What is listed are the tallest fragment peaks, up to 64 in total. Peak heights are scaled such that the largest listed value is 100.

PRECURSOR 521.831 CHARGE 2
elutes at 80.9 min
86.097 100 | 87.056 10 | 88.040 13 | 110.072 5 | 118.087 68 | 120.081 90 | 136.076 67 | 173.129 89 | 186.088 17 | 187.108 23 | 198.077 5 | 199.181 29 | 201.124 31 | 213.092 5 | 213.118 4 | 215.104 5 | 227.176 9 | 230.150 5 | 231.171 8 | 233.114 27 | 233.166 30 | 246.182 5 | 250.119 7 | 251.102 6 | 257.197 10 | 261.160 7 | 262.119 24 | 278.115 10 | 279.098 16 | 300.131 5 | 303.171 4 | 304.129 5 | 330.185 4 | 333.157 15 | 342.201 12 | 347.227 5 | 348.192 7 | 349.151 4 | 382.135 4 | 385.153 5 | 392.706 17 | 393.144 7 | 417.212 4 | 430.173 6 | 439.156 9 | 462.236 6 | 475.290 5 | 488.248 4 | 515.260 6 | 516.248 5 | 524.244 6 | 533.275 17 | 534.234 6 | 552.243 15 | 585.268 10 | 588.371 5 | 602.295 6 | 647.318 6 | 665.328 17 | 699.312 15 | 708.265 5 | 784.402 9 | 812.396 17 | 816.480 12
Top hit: LLDLIQTKV [very high]
Modified residues: none
Formula: C48H87N11O14
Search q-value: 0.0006
Measured neutral mass: 1041.647 Da
Residues whose order the peaks leave open: none
Assignments: 86.097 (Imm-L/I); 88.040 (Imm-D); 118.087 (y1); 199.181 (a2); 227.176 (b2); 246.182 (y2); 342.201 (b3); 347.227 (y3); 475.290 (y4); 588.371 (y5); 816.480 (y7)
Likely co-fragmented peptide: SLFNANYDV, 2+, precursor 521.75. Ions: 201.124 (b2); 233.114 (y2); 348.192 (b3); 462.236 (b4); 533.275 (b5); 647.318 (b6)

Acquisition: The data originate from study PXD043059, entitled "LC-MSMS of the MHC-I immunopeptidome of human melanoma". Species sampled: Homo sapiens. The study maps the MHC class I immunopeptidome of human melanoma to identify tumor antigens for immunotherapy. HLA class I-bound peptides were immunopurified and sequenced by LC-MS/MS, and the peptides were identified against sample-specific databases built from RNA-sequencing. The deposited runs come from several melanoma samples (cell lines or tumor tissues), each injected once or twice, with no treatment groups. The sample: extract: MHC class I immunoprecipitated peptides. Enzyme: none (no digestion step). Mass spectrometer: orbitrap.